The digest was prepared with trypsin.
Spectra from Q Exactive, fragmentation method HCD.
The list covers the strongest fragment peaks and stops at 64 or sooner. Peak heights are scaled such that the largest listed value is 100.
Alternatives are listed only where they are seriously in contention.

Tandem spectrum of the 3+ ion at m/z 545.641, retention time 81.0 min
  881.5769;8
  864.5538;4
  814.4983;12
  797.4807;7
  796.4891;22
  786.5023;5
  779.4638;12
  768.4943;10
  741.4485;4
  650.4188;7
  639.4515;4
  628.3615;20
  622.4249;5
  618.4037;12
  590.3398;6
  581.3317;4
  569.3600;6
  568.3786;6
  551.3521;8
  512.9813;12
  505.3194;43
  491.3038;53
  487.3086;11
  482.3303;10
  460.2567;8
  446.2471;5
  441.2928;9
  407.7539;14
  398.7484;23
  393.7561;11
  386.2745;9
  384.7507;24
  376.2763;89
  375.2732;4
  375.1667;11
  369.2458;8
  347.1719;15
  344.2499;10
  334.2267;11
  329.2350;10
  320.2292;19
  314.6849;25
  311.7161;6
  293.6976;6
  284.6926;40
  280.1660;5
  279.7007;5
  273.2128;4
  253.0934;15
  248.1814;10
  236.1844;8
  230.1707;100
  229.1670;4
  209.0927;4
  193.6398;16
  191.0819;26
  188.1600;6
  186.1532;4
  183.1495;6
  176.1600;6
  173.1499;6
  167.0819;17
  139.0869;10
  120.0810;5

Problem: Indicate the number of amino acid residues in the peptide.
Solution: 9 residues long.

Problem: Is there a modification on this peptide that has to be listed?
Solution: Yes, as follows: a TMT 6/10/11-plex tag on the N-terminus, phosphorylation on S3 and a TMT 6/10/11-plex tag on K9.

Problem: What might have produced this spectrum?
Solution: (+229.16)-RLS(+79.97)VEIHDK(+229.16), probability 0.99

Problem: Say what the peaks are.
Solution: intact tag 230.1707 | y1 376.2763 | y2 491.3038 | b3-H3PO4^2 284.6926 | y3^2 314.6849 | b5-H3PO4^2 398.7484 | b5-H3PO4 796.4891 | y3 628.3615 | b1^2 193.6398 | p-H3PO4^3 512.9813 | b4-H3PO4^2 334.2267 | b2-NH3 482.3303 | b1 386.2745 | b3-H3PO4 568.3786 | b8-H3PO4^2 581.3317 | y4 741.4485